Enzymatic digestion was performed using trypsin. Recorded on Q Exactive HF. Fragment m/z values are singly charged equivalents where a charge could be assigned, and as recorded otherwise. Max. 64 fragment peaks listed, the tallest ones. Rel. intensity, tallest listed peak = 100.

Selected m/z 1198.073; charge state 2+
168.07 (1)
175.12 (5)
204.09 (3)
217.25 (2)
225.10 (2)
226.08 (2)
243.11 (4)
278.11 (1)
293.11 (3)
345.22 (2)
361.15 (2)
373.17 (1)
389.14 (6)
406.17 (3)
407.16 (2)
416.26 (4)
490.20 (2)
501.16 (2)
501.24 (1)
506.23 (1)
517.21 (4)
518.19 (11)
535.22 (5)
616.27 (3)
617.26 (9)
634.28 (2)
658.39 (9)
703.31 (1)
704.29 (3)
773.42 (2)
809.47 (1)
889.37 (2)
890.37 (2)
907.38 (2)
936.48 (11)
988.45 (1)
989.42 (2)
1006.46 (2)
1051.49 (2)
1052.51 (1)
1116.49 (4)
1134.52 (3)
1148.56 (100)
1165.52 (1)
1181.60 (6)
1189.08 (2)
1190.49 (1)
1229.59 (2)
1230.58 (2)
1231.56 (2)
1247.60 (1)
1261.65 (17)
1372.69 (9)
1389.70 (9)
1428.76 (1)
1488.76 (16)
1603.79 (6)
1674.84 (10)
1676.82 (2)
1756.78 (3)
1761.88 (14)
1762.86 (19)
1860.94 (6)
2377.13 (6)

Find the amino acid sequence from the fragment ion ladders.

Converting the precursor at m/z 1198.073 (2+) to neutral mass gives 2394.131 Da.

The y-ion series, read from the C-terminus, with a start of 19.018 (water plus a proton):
y1 175.12: +156.10 = R
y3 345.22: +170.10 = a gap that could be A + V, or G + L/I
y4 416.26: +71.04 = A
y6 658.39: +242.13 = a gap that could be E + L/I, or K + N
y7 773.42: +115.03 = D
y8 936.48: +163.06 = Y
y10 1148.56: +212.08 = a gap that could be D + P
y11 1261.65: +113.09 = L/I
y12 1389.70: +128.05 = Q
y13 1488.76: +99.06 = V
y14 1603.79: +115.03 = D
y15 1674.84: +71.05 = A
y16 1761.88: +87.04 = S
y17 1860.94: +99.06 = V
From the end of the y ladder to the whole peptide (MH+): 534.20 = a stretch of undetermined residues

b series (read from the N-terminus; start 1.007, a proton):
b2 243.11: +242.10 = a gap that could be N + Q
b3 406.17: +163.06 = Y
b4 535.22: +129.05 = E
b5 634.28: +99.06 = V
b? 907.38: +273.10 = a gap that could be C(+57.02) + L/I, or S + W
b? 1006.46: +99.08 = V
b? 1134.52: +128.06 = Q
b? 1247.60: +113.08 = L/I

Sequence with mass gaps: <242.10>YEVSADVQL<212.08>YD<242.13>A<170.10>R. Any L could be I.

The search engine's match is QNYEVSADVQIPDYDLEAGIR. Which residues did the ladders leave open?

QN weighs 242.102, for the gap of 242.10.
PD weighs 212.080, for the gap of 212.08.
LE weighs 242.127, for the gap of 242.13.
GI weighs 170.106, for the gap of 170.10.
The whole peptide comes to 2394.134 Da, against 2394.131 measured.

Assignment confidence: confident, 99%
Assigned peaks:
mz,ion
1148.56,y10
1261.65,y11
1488.76,y13
1761.88,y16
518.19,b4-NH3
936.48,y8
1674.84,y15
658.39,y6
1372.69,y12-NH3
617.26,b5-NH3
1389.70,y12
1603.79,y14
1860.94,y17
389.14,b3-NH3
535.22,b4
175.12,y1
416.26,y4
517.21,b4-H2O
1116.49,b10-H2O
243.11,b2
616.27,b5-H2O
406.17,b3
704.29,b6-NH3
293.11,internal YE
1134.52,b10
634.28,b5
907.38,b8
407.16,internal NYE
773.42,y7
1230.58,b11-NH3
889.37,b8-H2O
890.37,b8-NH3
226.08,b2-NH3
1229.59,b11-H2O
345.22,y3
225.10,b2-H2O
1189.08,precursor-H2O++
989.42,b9-NH3
1006.46,b9
278.11,internal NY
373.17,internal VSAD
506.23,internal NYEV
703.31,b6-H2O
1247.60,b11
988.45,b9-H2O